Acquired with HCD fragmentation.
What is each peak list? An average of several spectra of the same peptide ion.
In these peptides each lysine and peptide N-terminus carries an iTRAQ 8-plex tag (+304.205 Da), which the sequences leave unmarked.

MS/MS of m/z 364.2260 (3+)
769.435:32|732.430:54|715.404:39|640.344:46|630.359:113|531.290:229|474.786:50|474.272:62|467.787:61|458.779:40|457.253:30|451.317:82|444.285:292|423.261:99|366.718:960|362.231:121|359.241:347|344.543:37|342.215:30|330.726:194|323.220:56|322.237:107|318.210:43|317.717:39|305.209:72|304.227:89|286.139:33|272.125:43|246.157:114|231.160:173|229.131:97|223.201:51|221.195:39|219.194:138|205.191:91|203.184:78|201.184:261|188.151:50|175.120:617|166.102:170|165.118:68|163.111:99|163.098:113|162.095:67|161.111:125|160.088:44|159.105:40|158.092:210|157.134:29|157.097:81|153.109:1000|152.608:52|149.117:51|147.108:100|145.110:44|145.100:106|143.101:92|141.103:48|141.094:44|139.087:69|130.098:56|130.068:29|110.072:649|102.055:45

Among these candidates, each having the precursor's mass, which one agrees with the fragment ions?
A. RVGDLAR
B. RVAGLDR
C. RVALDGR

It's A: RVGDLAR. Compare the matched b and y ions: 11 for A, 5 for B and 5 for C.

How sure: 99%
Matched peaks:
y(1)-NH3	158.092
y(1)	175.120
y(2)-NH3	229.131
b(1)++	231.160
y(2)	246.157
internal VGD	272.125
internal GDL	286.139
whole tag	305.209
y(3)-NH3	342.215
y(3)	359.241
b(4)++	366.718
b(5)++	423.261
b(6)++	458.779
y(4)	474.272
y(5)	531.290
y(6)	630.359
b(4)-NH3	715.404
b(4)	732.430